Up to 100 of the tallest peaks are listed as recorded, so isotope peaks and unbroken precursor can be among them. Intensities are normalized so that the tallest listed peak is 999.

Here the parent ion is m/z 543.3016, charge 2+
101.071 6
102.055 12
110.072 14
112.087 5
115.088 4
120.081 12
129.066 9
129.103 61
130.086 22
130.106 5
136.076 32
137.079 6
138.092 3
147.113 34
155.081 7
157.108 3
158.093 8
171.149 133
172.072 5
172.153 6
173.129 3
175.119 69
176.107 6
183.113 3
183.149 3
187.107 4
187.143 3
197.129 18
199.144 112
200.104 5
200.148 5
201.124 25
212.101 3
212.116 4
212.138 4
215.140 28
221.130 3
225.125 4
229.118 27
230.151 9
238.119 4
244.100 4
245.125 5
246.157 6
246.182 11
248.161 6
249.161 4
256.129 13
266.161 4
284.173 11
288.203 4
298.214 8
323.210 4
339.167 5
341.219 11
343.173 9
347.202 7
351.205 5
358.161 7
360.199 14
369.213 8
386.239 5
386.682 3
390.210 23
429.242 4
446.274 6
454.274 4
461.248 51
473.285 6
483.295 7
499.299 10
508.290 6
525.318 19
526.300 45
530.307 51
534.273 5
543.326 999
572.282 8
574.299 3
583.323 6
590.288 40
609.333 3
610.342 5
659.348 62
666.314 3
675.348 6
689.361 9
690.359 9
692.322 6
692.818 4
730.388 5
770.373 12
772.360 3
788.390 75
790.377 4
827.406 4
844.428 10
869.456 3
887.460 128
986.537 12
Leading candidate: VVVEEGINGR(me) 35%
Neutral mass: 1084.589 Da
Fragment annotation: 171.15 -> a(2)+, 887.46 -> y(8)+, 199.14 -> b(2)+, 788.39 -> y(7)+, 659.35 -> y(6)+, 530.31 -> y(5)+, 229.12 -> int(VE), 201.12 -> int(VE-CO), 360.20 -> y(3)+, 986.54 -> y(9)+, 102.06 -> E immonium, 770.37 -> y(7)-H2O+, 343.17 -> y(3)-NH3+, 298.21 -> b(3)+, 358.16 -> int(VEE), 172.15 -> a(2)+ isotope, 246.16 -> y(2)+, 473.29 -> y(4)+, 172.07 -> int(NG), 200.15 -> b(2)+ isotope, 869.46 -> y(8)-H2O+

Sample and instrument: The specimen is from Bacillus subtilis subsp. subtilis str. 168. Experimental condition: strain: 168. The proteins underwent trypsin digestion. Acquired on Q Exactive.